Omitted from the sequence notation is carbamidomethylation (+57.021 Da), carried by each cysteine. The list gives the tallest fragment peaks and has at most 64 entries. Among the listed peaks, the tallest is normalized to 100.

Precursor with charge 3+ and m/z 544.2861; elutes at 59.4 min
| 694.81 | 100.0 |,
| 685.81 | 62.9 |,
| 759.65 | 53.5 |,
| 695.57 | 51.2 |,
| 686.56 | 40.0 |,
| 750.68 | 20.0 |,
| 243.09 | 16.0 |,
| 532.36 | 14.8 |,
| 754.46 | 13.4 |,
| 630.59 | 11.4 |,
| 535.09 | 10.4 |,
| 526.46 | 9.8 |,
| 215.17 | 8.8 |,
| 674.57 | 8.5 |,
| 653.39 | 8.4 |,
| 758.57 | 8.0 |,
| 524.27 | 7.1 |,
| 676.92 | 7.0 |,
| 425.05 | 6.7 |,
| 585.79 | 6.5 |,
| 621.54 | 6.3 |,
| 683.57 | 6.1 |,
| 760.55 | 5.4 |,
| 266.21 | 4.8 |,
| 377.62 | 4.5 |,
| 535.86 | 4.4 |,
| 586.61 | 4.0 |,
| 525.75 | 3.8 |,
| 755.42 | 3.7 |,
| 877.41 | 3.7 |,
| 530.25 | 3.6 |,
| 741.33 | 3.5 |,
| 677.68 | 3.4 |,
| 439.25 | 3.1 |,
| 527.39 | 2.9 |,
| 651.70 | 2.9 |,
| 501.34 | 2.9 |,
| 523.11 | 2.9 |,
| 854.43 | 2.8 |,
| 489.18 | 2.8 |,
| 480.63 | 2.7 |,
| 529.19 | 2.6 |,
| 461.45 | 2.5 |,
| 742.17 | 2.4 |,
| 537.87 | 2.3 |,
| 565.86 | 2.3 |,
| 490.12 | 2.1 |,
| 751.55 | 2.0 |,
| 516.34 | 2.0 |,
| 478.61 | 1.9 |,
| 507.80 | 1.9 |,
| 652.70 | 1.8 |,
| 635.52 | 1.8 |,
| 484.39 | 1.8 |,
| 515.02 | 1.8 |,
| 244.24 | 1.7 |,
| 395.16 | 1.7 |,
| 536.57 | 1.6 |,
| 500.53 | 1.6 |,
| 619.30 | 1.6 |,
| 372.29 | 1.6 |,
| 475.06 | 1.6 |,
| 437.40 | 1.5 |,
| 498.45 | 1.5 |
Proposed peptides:
  IEEEK[Label:13C(6)]ELTEEELK[Label:13C(6)] (99%)
Precursor mass error: -1.4 ppm; Share of listed intensity explained: 56%; Organism: Saccharomyces cerevisiae; Neutral mass: 1629.836 Da; Residues whose order the peaks leave open: K5-L7, L12-K13
Labelled peaks: 215.17: a2, 243.09: b2, 266.21: y2, 439.25: b7 2+, 501.34: b4, 524.27: y4, 565.86: y9 2+, 630.59: y10 2+, 653.39: y5, 674.57: b11-H2O 2+, 685.81: y11-H2O 2+, 694.81: y11 2+, 750.68: y12-H2O 2+ or y12-NH3 2+, 754.46: y6, 755.42: y6 isotope, 759.65: y12 2+, 877.41: b7

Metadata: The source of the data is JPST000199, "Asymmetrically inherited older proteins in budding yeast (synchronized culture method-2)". The biological source of the sample is Saccharomyces cerevisiae. The sample: run type: fraction series; material: daughter cells; time: one synchronized cell cycle from virgin G1 cells; fraction: 2. The protease used was trypsin. Analysis was carried out on LTQ Orbitrap. Fragment tolerance: 0.5 m/z.